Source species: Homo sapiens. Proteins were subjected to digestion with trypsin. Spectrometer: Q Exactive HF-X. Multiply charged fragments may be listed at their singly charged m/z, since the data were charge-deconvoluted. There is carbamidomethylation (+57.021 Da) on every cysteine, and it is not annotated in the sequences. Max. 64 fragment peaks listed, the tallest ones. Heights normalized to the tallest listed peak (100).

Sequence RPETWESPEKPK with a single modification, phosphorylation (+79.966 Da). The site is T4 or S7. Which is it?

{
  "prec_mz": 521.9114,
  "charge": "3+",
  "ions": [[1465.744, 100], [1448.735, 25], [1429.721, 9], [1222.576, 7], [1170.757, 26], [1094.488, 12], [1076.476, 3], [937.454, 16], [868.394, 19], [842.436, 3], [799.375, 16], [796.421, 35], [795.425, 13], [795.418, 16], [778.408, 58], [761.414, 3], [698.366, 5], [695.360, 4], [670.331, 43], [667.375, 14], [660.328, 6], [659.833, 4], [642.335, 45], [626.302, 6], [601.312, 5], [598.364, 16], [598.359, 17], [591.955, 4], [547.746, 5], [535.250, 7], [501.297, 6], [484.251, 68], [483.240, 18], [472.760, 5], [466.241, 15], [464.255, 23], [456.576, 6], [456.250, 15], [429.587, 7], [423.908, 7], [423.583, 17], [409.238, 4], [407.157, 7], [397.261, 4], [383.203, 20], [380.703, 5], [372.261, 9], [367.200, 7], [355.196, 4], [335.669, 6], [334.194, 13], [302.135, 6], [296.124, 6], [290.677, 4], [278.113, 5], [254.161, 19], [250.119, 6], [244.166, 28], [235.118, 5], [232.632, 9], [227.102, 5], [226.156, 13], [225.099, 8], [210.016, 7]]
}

The answer is S7, corresponding to RPETWES[Phospho]PEKPK. Localization to S7 is in line with b4 at 484.251, b5 at 670.331 and b6 at 799.375; localization to T4 is not.

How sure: 99%
Fragment annotation:
mz,ion
226.16,y2-H2O
244.17,y2
254.16,b2
290.68,y5-H2O²⁺
334.19,y6-H3PO4²⁺
335.67,b5²⁺
355.20,PEK internal
372.26,y3
383.20,b3
466.24,b4-H2O
484.25,b4
547.75,b9-H3PO4²⁺
598.36,y5
642.34,a5
660.33,b11-H3PO4²⁺
667.38,y6-H3PO4
670.33,b5
796.42,y7-H3PO4
799.38,b6
868.39,b7-H3PO4
1094.49,b9-H3PO4
1222.58,b10-H3PO4